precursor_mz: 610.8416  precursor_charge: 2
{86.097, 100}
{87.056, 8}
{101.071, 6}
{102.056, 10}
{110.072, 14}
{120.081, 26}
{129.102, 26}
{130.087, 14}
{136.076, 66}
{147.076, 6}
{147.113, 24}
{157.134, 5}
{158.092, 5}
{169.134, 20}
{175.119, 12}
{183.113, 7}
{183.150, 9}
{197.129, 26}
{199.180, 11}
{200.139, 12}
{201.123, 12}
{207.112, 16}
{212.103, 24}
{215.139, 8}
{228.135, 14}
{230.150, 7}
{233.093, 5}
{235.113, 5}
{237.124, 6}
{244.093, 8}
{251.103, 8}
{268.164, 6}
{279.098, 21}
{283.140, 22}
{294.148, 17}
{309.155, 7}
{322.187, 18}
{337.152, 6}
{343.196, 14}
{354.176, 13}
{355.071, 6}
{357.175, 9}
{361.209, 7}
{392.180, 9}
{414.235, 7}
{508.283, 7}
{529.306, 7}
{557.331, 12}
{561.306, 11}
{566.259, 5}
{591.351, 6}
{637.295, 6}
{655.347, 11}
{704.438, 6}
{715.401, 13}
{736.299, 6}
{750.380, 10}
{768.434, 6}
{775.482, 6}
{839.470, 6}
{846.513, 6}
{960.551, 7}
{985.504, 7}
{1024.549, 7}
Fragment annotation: L/I immonium 86.097, y1-H2O 129.102, F immonium 120.081, b2 197.129, y1 147.113, int. PNA 283.140, a2 169.134, y2 294.148, y1-NH3 130.087, int. PNAA 354.176, y10^2 561.306, y5 655.347, N immonium 87.056, y9-CH4SO 960.551, y10-CH4SO^2 529.306, y4 508.283, y9 1024.549, y2-CH4SO 230.150, y6-CH4SO 704.438, y5-CH4SO 591.351, y8-CH4SO 846.513, y7 839.470, y6 768.434
Candidate: VPNAAIFTIM[Oxidation]K
Confidence: 0.99
Mods: oxidation on M10 | Calculated mass: 1219.6635 Da | Mass error: +4.2 ppm | Matched intensity: 46% | Protein match: Probable DNA-directed RNA polymerase II subunit RPB11 (rpb-11, Q9XVH6) | Position in protein: 26-36

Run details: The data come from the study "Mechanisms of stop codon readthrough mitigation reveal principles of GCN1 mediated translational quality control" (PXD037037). The study's record names Caenorhabditis elegans and Homo sapiens. The protease used was trypsin. The peptide ions were fragmented by HCD; the mass spectrometer was Q Exactive HF.